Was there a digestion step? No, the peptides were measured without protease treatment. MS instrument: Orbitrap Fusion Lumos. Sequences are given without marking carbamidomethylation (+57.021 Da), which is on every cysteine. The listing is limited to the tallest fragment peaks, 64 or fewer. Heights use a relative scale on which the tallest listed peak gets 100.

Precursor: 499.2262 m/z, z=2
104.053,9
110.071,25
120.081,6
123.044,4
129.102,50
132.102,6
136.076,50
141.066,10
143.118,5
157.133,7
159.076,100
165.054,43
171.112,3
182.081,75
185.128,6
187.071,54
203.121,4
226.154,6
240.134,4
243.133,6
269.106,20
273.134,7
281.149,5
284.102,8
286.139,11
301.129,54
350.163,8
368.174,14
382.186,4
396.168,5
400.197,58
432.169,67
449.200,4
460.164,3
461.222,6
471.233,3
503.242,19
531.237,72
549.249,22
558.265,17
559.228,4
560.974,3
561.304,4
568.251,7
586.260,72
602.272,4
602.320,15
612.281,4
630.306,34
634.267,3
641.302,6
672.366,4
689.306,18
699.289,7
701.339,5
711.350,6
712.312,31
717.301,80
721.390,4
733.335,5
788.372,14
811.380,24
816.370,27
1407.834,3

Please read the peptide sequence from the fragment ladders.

The precursor appears at m/z 499.2262 with charge 2+; its neutral mass is 996.438 Da.

With water plus a proton (19.018) as the starting point, the y ladder from the C-terminus reads:
y1 182.081: +163.063 = Y
y2 281.149: +99.068 = V
y4 549.249: +268.100 = tentatively H + M, order unknown
y5 712.312: +163.063 = Y
y6 811.380: +99.068 = V
The gap from the last y ion to the whole peptide (MH+) is 186.07, which corresponds to tentatively W, or A + D, or E + G, order unknown

Reading from the N-terminal end, the b series starts at a proton (1.007):
b? 187.071: +186.064 = tentatively W, or A + D, or E + G, order unknown
b? 286.139: +99.068 = V
b? 449.200: +163.061 = Y
b? 586.260: +137.060 = H
b? 717.301: +131.041 = M
b? 816.370: +99.069 = V
From the final b ion to the full peptide (MH+, water subtracted): 163.06 = Y

These singly charged ions give only part of the sequence: [186.064 Da]VYHMVY.

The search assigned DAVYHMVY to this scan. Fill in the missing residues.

- DA: calculated 186.064, observed 186.064
Calculated mass 996.438 Da; observed 996.438 Da.

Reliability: 0.99
Peaks accounted for: {"104.053": "Imm-M", "110.071": "Imm-H", "136.076": "Imm-Y", "143.118": "internal AV-CO", "159.076": "a2+", "171.112": "internal AV", "182.081": "y1+", "187.071": "b2+", "269.106": "internal HM", "273.134": "internal YH-CO", "281.149": "y2+", "286.139": "b3+", "301.129": "internal YH", "368.174": "internal HMV", "400.197": "internal VYH", "432.169": "internal YHM", "449.200": "b4+", "471.233": "internal AVYH", "531.237": "y4-H2O+", "549.249": "y4+", "558.265": "a5+", "568.251": "b5-H2O+", "586.260": "b5+", "689.306": "a6+", "699.289": "b6-H2O+", "712.312": "y5+", "717.301": "b6+", "788.372": "a7+", "811.380": "y6+", "816.370": "b7+"}